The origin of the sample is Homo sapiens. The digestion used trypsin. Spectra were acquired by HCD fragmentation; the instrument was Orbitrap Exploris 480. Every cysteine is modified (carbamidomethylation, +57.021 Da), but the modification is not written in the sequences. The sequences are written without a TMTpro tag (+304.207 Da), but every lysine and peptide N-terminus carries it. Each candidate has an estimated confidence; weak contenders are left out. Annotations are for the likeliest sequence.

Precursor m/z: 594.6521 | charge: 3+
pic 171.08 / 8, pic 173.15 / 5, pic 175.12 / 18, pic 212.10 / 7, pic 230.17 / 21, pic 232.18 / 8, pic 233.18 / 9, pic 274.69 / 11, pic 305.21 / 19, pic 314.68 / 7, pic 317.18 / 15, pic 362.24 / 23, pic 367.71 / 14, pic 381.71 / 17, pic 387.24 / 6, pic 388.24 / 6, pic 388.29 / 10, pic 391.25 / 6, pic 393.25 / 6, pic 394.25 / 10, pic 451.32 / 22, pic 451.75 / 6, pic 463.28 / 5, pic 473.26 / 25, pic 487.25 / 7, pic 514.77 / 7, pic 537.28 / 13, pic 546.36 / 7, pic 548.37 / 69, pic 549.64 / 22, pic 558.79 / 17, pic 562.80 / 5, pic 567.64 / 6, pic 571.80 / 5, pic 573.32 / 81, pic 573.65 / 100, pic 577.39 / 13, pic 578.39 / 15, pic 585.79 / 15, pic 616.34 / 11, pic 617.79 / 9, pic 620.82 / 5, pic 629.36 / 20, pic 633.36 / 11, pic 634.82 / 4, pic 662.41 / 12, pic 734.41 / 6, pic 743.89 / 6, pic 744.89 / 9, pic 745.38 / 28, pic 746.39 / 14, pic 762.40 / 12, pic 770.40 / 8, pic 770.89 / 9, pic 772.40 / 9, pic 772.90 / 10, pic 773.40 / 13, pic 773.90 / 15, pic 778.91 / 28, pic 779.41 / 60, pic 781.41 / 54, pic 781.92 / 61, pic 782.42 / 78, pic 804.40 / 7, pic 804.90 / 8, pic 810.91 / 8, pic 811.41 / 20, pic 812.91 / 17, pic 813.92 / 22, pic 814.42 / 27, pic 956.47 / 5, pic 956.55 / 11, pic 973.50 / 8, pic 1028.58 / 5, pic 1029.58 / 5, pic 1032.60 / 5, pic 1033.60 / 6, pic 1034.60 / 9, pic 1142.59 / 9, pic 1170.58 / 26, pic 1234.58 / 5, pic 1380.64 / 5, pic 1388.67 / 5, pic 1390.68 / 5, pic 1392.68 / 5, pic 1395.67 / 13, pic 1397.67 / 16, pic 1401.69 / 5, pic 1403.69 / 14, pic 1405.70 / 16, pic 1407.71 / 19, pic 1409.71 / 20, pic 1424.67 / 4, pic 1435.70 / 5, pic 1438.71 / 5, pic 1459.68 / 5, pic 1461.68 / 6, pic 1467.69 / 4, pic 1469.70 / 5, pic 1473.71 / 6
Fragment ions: 451.32: y_1; 548.37: y_2; 274.69: y_2^2+; 662.41: y_3; 362.24: b_1; 633.36: b_3; 317.18: b_3^2+; 762.40: b_4; 381.71: b_4^2+; 973.50: b_6; 487.25: b_6^2+; 1234.58: b_8; 617.79: b_8^2+; 956.55: y_6-CH4SO; 1403.69: y_9-NH3; 616.34: b_3-NH3; 745.38: b_4-NH3; 956.47: b_6-NH3; 1170.58: b_8-CH4SO; 734.41: a_4; 573.32: precursor-CH4SO^3+; 305.21: cleaved tag; 573.65: precursor-CH4SO^3+ iso1
Best candidate: GRDEPNM(ox)NPK [99%]
Calculated mass: 1780.9387 Da
Error: -2.4 ppm
Backbone bonds with an ion: 7 of 9
Measured neutral mass: 1780.934 Da
Order not fixed by the main ion series: R2-D3, P5-N6